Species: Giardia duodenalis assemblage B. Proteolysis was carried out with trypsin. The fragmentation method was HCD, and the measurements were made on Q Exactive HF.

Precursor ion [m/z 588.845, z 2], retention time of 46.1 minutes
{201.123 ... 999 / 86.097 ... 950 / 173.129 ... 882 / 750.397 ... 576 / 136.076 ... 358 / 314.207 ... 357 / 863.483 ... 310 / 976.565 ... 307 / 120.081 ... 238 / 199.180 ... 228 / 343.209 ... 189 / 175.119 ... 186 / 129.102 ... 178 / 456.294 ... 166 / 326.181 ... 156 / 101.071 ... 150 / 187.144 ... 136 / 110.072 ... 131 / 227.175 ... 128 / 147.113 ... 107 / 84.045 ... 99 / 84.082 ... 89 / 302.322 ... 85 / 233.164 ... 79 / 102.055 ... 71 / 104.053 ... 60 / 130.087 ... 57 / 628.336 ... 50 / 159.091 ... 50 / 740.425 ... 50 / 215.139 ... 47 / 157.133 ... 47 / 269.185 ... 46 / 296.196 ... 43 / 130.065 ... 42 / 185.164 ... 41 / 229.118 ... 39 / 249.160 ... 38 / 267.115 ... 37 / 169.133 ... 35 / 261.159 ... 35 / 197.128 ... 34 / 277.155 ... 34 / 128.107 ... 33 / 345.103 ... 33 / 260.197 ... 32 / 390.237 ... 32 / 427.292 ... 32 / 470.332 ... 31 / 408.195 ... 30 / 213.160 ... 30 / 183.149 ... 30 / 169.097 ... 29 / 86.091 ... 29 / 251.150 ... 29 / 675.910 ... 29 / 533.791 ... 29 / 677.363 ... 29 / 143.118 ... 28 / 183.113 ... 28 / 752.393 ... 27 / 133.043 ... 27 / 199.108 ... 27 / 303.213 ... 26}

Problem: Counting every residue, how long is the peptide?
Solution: 10 residues long.

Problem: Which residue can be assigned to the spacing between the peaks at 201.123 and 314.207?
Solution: Difference 113.084, in line with leucine or isoleucine (L/I) (residue mass 113.084).

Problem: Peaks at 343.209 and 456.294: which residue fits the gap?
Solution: Delta = 113.085; match: leucine or isoleucine (L/I) (residue mass 113.084).

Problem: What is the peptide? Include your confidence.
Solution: TVLLYMLPAR
Assignment confidence: 99%

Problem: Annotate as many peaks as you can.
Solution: {"y1": 175.119, "y3": 343.209, "y4": 456.294, "y6": 750.397, "y7": 863.483, "y8": 976.565, "b2": 201.123, "b3": 314.207, "b4": 427.292, "y3-17": 326.181, "b2-18": 183.113, "b3-18": 296.196, "a2": 173.129, "int(PA)": 169.097, "int(VL-28)": 185.164, "int(LL-28)": 199.180, "int(VL)": 213.160, "int(LL)": 227.175, "int(LY-28)": 249.160, "int(LY)": 277.155, "int(LLY)": 390.237, "int(LYM)": 408.195, "imm. L/I": 86.097, "imm. M": 104.053, "imm. Y": 136.076}